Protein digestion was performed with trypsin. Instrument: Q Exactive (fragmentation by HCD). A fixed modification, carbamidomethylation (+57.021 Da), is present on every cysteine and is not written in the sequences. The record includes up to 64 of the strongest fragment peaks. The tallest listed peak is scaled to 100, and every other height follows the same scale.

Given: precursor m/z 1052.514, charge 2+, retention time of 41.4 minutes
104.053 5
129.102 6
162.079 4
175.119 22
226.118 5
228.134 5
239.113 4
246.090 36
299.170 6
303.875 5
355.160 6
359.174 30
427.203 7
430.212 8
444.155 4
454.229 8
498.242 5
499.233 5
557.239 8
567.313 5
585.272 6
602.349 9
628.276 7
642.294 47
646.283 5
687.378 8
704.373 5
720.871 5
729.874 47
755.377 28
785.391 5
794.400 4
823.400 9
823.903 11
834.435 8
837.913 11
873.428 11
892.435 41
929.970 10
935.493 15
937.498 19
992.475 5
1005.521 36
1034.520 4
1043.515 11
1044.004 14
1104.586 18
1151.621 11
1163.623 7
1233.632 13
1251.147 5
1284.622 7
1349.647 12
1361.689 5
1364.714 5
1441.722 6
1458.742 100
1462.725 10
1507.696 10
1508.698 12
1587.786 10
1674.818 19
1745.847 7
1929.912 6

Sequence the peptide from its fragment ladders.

At charge 2+, a precursor m/z of 1052.514 gives a neutral mass of 2103.013 Da.

y-ion series, C-terminus onward, starting at 19.018 (water plus a proton):
y1 175.119: +156.101 = R
y3 427.203: +252.084 = possibly D + H
y4 498.242: +71.039 = A
y5 585.272: +87.030 = S
y6 642.294: +57.022 = G
y7 755.377: +113.083 = L/I
y8 892.435: +137.058 = H
y9 1005.521: +113.086 = L/I
y10 1104.586: +99.065 = V
y11 1233.632: +129.046 = E
y12 1361.689: +128.057 = Q
y13 1458.742: +97.053 = P
y14 1587.786: +129.044 = E
y15 1674.818: +87.032 = S
y16 1745.847: +71.029 = A
From the last y ion to the intact peptide (MH+): 358.17 = an unresolved gap

b ladder, read from the N-terminal end, beginning with a proton (1.007):
b2 246.090: +245.083 = possibly M + N
b3 359.174: +113.084 = L/I
b4 430.212: +71.038 = A
b6 646.283: +216.071 = possibly D + T, or E + S
b? 1349.647: +703.364 = an unresolved gap
b? 1462.725: +113.078 = L/I
b? 1929.912: +467.187 = an unresolved gap
Last b -> MH+ - H2O (whole peptide): 156.10 = R

Result: [245.083]LASEPQEVLHLGSA[252.084]R, incomplete where a mass is shown. L is written for L/I.

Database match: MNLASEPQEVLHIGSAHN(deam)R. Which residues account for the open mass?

245.083: MN, 245.083 by calculation
252.084: HN(deam), 252.086 by calculation
Total: 2103.017 Da calculated, 2103.013 Da from the precursor.

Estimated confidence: very high
Peak labels: y13 1458.742 | y13 2+ 729.874 | y6 642.294 | y8 892.435 | b2 246.090 | y9 1005.521 | b3 359.174 | y7 755.377 | y1 175.119 | y15 1674.818 | y10 1104.586 | p-NH3 2+ 1044.004 | y11 1233.632 | b12 1349.647 | p-H2O 2+ 1043.515 | y16 2+ 873.428 | y15 2+ 837.913 | b13 1462.725 | y14 1587.786 | y17 2+ 929.970 | int. PQEV 454.229 | b4 430.212 | b6-H2O 628.276 | y3 427.203 | y16 1745.847 | int. EPQ 355.160 | int. NLA 299.170 | y13-NH3 1441.722 | y5 585.272 | b18 1929.912 | int. PQEVL 567.313 | y13-H2O 2+ 720.871 | y14-H2O 2+ 785.391 | immonium M 104.053 | b6 646.283 | int. PQEVLH 704.373 | int. NL 228.134 | int. PQ 226.118 | y4 498.242 | b5-H2O 499.233 | y12 1361.689 | y14 2+ 794.400